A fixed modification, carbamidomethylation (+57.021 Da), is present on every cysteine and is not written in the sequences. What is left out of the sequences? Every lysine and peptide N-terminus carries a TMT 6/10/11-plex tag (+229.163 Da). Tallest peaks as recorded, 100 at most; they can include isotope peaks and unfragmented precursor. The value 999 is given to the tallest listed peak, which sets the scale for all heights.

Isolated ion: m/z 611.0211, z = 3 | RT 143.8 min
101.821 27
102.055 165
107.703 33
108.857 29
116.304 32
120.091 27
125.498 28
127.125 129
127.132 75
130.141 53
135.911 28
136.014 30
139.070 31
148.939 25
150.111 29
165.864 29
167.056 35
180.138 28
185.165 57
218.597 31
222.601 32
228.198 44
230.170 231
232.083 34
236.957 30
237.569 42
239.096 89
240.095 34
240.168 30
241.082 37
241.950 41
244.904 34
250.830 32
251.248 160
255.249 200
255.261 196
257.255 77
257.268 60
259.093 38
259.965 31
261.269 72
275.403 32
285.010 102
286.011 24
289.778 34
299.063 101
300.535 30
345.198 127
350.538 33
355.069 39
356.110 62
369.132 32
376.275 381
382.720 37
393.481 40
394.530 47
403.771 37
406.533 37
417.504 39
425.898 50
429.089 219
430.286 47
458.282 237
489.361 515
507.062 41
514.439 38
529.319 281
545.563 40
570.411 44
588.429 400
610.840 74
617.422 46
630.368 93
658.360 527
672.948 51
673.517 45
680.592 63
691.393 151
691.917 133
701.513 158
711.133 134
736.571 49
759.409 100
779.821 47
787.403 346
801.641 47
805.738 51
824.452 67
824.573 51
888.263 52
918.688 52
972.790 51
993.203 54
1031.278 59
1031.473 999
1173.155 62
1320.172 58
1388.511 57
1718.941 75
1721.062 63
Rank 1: DIAEEEDVLVLK
Certainty: very high, 99%
Could also be: none
Mods: only the fixed ones
Molecular formula: C76[13C]8H141N15[15N]2O27
Calculated mass: 1830.0392 Da
Precursor error: +1.2 ppm
Intensity explained: 52%
Cleavages seen: 10 of 11
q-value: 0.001
Ions assigned:
376.275,y1
489.361,y2
588.429,y3
701.513,y4
345.198,b1
458.282,b2
529.319,b3
658.360,b4
787.403,b5
1031.473,b7
430.286,a2
630.368,a4
759.409,a5
241.082,internal-EE-H2O
259.093,internal-EE
102.055,Imm-E
230.170,intact tag
127.125,reporter ion
127.132,reporter ion
130.141,reporter ion

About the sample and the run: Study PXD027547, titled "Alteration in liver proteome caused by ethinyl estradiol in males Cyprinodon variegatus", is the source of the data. Material from Cyprinodon variegatus was analysed. Protease for the digest: trypsin. Instrument of acquisition: LTQ Orbitrap Elite.